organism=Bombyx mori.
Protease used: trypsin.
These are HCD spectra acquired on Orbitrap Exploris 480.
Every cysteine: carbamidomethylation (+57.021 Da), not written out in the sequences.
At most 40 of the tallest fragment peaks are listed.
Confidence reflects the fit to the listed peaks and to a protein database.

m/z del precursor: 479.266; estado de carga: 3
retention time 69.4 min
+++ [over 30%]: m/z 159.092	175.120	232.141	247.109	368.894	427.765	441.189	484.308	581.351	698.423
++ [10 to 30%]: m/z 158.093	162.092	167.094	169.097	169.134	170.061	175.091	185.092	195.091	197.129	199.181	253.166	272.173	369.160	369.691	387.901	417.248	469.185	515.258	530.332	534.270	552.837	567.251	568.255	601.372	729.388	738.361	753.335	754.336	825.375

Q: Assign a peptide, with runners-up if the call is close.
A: (-17.03)-QYGHLRPALLER
Assignment confidence: 0.99
Could also be: n/a

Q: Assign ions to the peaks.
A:
  175.120 y1
  417.248 y3
  530.332 y4
  601.372 y5
  698.423 y6
  427.765 y7²⁺
  484.308 y8²⁺
  552.837 y9²⁺
  368.894 y9³⁺
  581.351 y10²⁺
  387.901 y10³⁺
  469.185 b4
  369.691 b6²⁺
  158.093 y1-NH3
  247.109 a2
  441.189 a4
  167.094 internal-GH-CO
  169.097 internal-PA
  195.091 internal-GH